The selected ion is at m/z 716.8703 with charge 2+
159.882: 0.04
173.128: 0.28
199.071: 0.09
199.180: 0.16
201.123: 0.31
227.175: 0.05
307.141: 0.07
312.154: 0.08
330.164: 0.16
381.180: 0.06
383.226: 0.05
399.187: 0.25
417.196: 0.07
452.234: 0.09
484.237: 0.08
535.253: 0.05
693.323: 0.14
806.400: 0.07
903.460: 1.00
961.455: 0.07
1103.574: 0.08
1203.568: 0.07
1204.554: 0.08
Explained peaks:
a2: 173.128
b2: 201.123
y2: 307.141
b3-H2O: 312.154
b3: 330.164
b4-H2O: 399.187
b4: 417.196
y8++: 452.234
int(PLSAD): 484.237
y4: 535.253
y6: 693.323
y7: 806.400
y8: 903.460
y10: 1103.574
Leading candidate: SLESLPLSADIC[Carbamidomethyl]K
ID confidence: firm, 99%
Chemical formula: C61H105N15O22S
Monoisotopic mass: 1431.7279 Da
Error: -1.3 ppm
Share of listed intensity explained: 80%
From protein: Uncharacterized protein aq_243 (aq_243, O66606)
Location: 192-204
Organism: Aquifex aeolicus
Measured neutral mass: 1431.726 Da
Order not fixed by the main ion series: S1-L2, S8-A9, D10-I11, C12-K13

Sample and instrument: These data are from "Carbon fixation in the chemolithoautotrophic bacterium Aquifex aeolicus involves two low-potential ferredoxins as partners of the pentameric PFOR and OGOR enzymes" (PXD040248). Material from Aquifex aeolicus was analysed. The proteins were cleaved with trypsin. Spectra from Q Exactive, fragmentation method HCD.